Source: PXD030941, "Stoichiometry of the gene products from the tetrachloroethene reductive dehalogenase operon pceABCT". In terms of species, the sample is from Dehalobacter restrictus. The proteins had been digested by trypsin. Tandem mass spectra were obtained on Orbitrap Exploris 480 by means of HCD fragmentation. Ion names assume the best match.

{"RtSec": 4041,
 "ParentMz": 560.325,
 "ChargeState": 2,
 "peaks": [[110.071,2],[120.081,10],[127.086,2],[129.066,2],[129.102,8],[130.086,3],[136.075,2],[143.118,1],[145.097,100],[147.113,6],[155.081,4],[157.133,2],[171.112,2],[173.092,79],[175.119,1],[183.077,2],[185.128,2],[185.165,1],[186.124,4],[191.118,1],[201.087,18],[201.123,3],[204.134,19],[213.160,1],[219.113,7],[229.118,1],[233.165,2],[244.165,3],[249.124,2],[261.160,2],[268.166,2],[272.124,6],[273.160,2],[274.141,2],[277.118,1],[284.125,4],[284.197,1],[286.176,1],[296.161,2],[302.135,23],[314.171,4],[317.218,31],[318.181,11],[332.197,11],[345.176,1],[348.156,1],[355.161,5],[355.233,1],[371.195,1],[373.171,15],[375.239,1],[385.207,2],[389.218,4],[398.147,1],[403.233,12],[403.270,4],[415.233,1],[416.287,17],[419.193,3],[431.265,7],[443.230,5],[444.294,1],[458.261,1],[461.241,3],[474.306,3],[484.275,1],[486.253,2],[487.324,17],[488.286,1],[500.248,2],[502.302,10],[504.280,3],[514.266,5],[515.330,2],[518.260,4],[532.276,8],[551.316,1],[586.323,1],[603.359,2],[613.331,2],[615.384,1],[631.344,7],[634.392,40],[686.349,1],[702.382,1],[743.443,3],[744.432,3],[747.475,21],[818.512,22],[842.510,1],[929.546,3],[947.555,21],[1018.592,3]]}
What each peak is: 147.113: y1, 204.134: y2, 317.218: y3, 416.287: y4, 487.324: y5, 244.165: y5 2+, 634.392: y6, 747.475: y7, 818.512: y8, 947.555: y9, 1018.592: y10, 173.092: b2, 302.135: b3, 373.171: b4, 486.253: b5, 129.102: y1-H2O, 130.086: y1-NH3, 186.124: y2-H2O, 929.546: y9-H2O, 155.081: b2-H2O, 284.125: b3-H2O, 355.161: b4-H2O, 686.349: b7-H2O, 145.097: a2, 274.141: a3, 345.176: a4, 458.261: a5, 551.316: p-H2O 2+, 143.118: int AV-CO, 157.133: int AI-CO, 171.112: int AV, 183.077: int AE-H2O, 185.128: int AI, 185.165: int VL-CO, 191.118: int FA-CO, 201.087: int AE, 213.160: int VL, 219.113: int FA, 233.165: int IF-CO, 261.160: int IF, 272.124: int AEA, 284.197: int AVL, 296.161: int EAI-H2O, 314.171: int EAI, 318.181: int FAV, 332.197: int AIF, 385.207: int AEAI, 403.233: int AIFA, 431.265: int IFAV, 461.241: int EAIF, 120.081: imm. F
ID: TAEAIFAVLGK - 0.99
Calculated mass: 1118.6336 Da
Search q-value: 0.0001
Source protein: Pyrroline-5-carboxylate reductase (proC, A0A857DK58)
Residues: 141-151
Taxon: Dehalobacter restrictus
Observed mass: 1118.635 Da
Order not shown by the fragments: none